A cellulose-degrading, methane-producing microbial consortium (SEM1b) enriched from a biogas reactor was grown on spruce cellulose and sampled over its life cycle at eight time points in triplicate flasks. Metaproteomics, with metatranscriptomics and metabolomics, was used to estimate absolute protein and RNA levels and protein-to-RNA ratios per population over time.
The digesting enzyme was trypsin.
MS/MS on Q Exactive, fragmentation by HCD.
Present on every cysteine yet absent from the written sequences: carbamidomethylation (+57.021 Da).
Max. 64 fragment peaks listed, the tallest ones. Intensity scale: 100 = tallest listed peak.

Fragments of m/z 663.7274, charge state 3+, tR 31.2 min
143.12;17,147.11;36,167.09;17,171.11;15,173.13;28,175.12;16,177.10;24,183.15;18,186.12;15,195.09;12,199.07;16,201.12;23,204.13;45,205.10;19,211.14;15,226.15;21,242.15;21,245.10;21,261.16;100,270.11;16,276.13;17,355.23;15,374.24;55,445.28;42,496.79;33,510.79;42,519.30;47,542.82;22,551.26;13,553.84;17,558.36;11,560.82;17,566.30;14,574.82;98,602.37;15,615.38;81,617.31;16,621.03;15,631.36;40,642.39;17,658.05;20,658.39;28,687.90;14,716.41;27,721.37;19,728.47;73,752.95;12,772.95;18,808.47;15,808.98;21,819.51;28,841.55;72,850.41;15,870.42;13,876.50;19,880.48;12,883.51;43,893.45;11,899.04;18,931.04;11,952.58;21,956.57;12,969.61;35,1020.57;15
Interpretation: KPM[Oxidation]LGIGLGHQLLGLALGGK - confident, 99%
Modified residues: oxidation on M3
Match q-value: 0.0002
Taxon: Acetivibrio thermocellus
Neutral mass: 1988.160 Da
What each peak is:
147.11: y1 +K
204.13: y2 +G
261.16: y3 +G
374.24: y4 +L
445.28: y5 +A
558.36: y6 +L
615.38: y7 +G
728.47: y8 +L
841.55: y9 +L
969.61: y10 +Q
553.84: y11 2+ +H
931.04: y19 2+
621.03: y19 3+
226.15: b2 +KP
883.51: b9
1020.57: b10 +H
510.79: b10 2+
574.82: b11 2+ +Q
631.36: b12 2+ +L
687.90: b13 2+ +L
716.41: b14 2+ +G
772.95: b15 2+ +L
808.47: b16 2+ +A
186.12: y2-H2O
952.58: y10-NH3
899.04: y19-CH4SO 2+
819.51: b9-CH4SO
956.57: b10-CH4SO
566.30: b11-NH3 2+
642.39: parent-CH4SO 3+
658.05: parent-NH3 3+
143.12: int(LG-CO)
167.09: int(GH-CO)
171.11: int(LG)
195.09: int(GH)
242.15: int(QL)
245.10: int(PM[Oxidation])
355.23: int(QLL)
658.39: parent-NH3 3+ isotope